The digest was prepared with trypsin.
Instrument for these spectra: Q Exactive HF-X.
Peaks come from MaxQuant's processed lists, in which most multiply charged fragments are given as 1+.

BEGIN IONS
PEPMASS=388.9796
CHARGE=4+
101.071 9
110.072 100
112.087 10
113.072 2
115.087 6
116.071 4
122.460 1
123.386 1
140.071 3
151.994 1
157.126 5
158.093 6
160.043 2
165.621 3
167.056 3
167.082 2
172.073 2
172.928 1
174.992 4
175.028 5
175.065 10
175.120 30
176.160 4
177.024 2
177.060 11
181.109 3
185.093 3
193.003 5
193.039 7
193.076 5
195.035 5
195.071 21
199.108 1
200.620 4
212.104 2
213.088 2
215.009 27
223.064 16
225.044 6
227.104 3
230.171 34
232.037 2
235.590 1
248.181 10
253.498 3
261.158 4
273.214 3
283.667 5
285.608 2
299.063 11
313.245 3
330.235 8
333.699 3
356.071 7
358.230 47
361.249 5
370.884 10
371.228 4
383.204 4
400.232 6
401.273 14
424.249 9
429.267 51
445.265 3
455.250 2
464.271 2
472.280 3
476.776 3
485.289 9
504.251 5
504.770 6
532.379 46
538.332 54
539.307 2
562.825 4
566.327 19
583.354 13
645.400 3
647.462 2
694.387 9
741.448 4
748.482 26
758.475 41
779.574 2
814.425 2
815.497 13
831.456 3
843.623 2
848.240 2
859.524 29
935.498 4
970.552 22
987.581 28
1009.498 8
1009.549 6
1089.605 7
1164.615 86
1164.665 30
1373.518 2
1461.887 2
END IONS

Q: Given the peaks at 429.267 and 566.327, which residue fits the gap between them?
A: The residue mass of histidine (H) is 137.059, which matches the gap of 137.060.

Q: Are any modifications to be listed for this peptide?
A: Yes, namely a TMT 6/10/11-plex tag on the N-terminus and a TMT 6/10/11-plex tag on K8.

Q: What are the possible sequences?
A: [TMT6plex]-QAHQTPEK[TMT6plex]R
Confidence: 0.99
Other contenders: none found

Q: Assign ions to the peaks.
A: Imm-Q at 101.071; Imm-H at 110.072; Imm-R-NH3 at 112.087; y1-NH3 at 158.093; y1 at 175.120; int TP at 199.108; int PE at 227.104; cleaved tag at 230.171; y4+++ at 253.498; b3++ at 283.667; a1 at 330.235; b1 at 358.230; y4-NH3++ at 371.228; a2 at 401.273; b2 at 429.267; y6-H2O++ at 485.289; y2 at 532.379; a3 at 538.332; y7++ at 562.825; b3 at 566.327; b4 at 694.387; y4-NH3 at 741.448; y4 at 758.475; y5 at 859.524; y6-NH3 at 970.552; y6 at 987.581